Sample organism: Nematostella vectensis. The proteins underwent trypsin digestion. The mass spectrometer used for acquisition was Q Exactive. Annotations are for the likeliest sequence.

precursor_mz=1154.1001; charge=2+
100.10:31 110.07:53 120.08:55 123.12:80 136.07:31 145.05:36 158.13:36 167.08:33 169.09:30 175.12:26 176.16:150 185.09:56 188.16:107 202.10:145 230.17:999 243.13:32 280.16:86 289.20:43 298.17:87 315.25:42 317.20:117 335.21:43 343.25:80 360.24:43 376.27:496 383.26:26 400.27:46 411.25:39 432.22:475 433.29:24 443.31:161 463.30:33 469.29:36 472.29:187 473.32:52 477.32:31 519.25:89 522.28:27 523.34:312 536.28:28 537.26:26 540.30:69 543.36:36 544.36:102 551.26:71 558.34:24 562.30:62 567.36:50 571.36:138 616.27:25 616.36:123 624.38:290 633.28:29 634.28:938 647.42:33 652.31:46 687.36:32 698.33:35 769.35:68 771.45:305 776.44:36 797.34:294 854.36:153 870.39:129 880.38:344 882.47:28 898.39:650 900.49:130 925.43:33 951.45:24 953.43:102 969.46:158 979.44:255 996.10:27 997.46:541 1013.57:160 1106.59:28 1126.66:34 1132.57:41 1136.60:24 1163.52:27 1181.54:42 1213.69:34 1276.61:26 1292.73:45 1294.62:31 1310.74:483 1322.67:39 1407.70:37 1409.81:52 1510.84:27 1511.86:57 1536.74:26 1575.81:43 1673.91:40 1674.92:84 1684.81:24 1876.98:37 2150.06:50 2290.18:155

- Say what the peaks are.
  376.27 y1, 523.34 y2, 624.38 y3, 771.45 y4, 900.49 y5, 1013.57 y6, 1126.66 y7, 1213.69 y8, 1310.74 y9, 1409.81 y10, 1510.84 y11, 1673.91 y12, 317.20 b1, 432.22 b2, 519.25 b3, 634.28 b4, 797.34 b5, 898.39 b6, 997.46 b7, 1181.54 b9, 1294.62 b10, 1407.70 b11, 1536.74 b12, 882.47 y5-H2O, 1292.73 y9-H2O, 616.27 b4-H2O, 880.38 b6-H2O, 979.44 b7-H2O, 1163.52 b9-H2O, 1276.61 b10-H2O, 289.20 a1, 769.35 a5, 870.39 a6, 969.46 a7, 167.08 PS-H2O internal, 185.09 PS internal, 243.13 LE internal, 280.16 TVP-H2O internal, 298.17 TVP internal, 411.25 PSIL internal, 540.30 PSILE internal, 687.36 PSILEF internal, 120.08 Imm-F, 136.07 Imm-Y, 230.17 intact tag

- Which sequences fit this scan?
  [TMT6plex]-SDSDYTVPSILEFTFK[TMT6plex] (99%)

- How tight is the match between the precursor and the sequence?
  The m/z should be 1154.1117 in theory, so the error is -10.0 ppm.

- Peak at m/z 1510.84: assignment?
  It is y11 at m/z 1510.84: the last 11 residues (TVPSILEFTFK), charge 1+.